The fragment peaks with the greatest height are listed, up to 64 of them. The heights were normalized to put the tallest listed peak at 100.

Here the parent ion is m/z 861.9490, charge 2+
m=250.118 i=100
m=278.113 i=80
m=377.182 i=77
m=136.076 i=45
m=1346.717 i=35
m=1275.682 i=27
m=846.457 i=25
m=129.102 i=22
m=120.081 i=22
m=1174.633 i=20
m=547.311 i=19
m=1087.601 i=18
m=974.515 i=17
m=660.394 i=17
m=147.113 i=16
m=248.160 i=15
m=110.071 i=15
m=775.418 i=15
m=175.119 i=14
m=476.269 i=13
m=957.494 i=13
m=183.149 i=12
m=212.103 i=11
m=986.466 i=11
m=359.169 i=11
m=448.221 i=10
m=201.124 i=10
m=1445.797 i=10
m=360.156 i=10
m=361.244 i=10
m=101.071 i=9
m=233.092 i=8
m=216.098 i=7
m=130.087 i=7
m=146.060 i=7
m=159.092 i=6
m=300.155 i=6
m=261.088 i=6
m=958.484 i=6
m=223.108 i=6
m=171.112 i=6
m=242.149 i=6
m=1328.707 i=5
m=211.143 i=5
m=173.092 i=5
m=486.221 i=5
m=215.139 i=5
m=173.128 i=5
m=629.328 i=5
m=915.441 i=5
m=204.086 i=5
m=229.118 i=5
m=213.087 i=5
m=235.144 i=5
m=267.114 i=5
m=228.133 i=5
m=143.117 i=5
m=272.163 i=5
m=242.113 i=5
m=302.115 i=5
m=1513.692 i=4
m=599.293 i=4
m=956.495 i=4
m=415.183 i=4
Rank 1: NYVATSLQADLADITK (prob. 0.99)
Modified residues: none
Molecular formula: C75H123N19O27
Intensity explained: 79%
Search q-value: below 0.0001
Protein: N-acetyltransferase domain-containing protein (Nat8f4, Q8CID2)
Position in protein: 84-99
Protein's organism: Mus musculus
Annotated peaks: 101.071 (imm(Q)), 129.102 (y1-H2O), 130.087 (y1-NH3), 136.076 (imm(Y)), 143.117 (int VA-CO), 147.113 (y1), 171.112 (int VA), 173.092 (int AT), 173.128 (int SL-CO), 201.124 (int SL), 215.139 (int IT), 229.118 (int DL), 242.149 (int LQ), 248.160 (y2), 250.118 (a2), 261.088 (b2-NH3), 272.163 (int VAT), 278.113 (b2), 300.155 (int ADL), 359.169 (b3-H2O), 360.156 (b3-NH3), 361.244 (y3), 377.182 (b3), 415.183 (int DLAD), 448.221 (b4), 476.269 (y4), 547.311 (y5), 660.394 (y6), 775.418 (y7), 846.457 (y8), 957.494 (y9-NH3), 974.515 (y9), 1087.601 (y10), 1174.633 (y11), 1275.682 (y12), 1328.707 (y13-H2O), 1346.717 (y13), 1445.797 (y14)

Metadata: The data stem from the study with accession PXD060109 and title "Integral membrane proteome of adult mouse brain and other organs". Sample: Mus musculus. Membrane preparations extracted with 100 mM Na2CO3 pH 11, pellets solubilized in ComplexioLyte91, short SDS-PAGE, in-gel tryptic digestion; nanoLC C18 reversed-phase, LTQ Orbitrap XL (also Q Exactive HF-X), label-free quantification. Sample details: genotype: wild type; material: intestine; extract: integral membrane fraction (carbonate-extracted); time: adult. Protease used: trypsin.